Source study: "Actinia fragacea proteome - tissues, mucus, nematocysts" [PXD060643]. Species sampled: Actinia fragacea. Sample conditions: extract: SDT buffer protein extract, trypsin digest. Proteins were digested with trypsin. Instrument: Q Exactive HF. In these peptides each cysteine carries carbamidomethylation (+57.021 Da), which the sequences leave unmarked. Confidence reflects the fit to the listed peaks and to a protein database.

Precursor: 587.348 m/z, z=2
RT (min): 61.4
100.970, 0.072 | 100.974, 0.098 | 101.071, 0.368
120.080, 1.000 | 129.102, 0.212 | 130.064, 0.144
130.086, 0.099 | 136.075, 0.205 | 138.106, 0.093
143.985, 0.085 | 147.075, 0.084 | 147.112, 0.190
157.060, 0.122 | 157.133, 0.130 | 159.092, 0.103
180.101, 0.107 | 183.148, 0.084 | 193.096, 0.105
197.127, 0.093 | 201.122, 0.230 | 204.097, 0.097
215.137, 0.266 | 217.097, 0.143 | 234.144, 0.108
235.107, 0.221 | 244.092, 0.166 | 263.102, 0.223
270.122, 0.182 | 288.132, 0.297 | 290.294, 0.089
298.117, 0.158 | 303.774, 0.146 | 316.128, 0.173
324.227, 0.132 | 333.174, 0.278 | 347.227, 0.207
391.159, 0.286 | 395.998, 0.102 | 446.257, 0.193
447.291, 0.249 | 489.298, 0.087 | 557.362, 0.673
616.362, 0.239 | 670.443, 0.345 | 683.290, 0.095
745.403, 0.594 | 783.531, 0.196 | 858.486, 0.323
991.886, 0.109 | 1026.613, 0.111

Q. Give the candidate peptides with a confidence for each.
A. FDQIIPILSK (confidence 99%)

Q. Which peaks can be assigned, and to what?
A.
- 147.112: y1
- 234.144: y2
- 347.227: y3
- 557.362: y5
- 670.443: y6
- 783.531: y7
- 1026.613: y9
- 263.102: b2
- 391.159: b3
- 129.102: y1-H2O
- 130.086: y1-NH3
- 447.291: y8-H2O++
- 235.107: a2
- 324.227: IIP internal
- 101.071: imm. Q
- 120.080: imm. F

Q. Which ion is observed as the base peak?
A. The ion imm. F accounts for m/z 120.080: the immonium ion of phenylalanine.

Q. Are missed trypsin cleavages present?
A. Zero.

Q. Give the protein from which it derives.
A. Integrin-linked protein kinase-like (LOC116295763, A0A6P8I3Q5, Actinia tenebrosa), residues 436 to 445.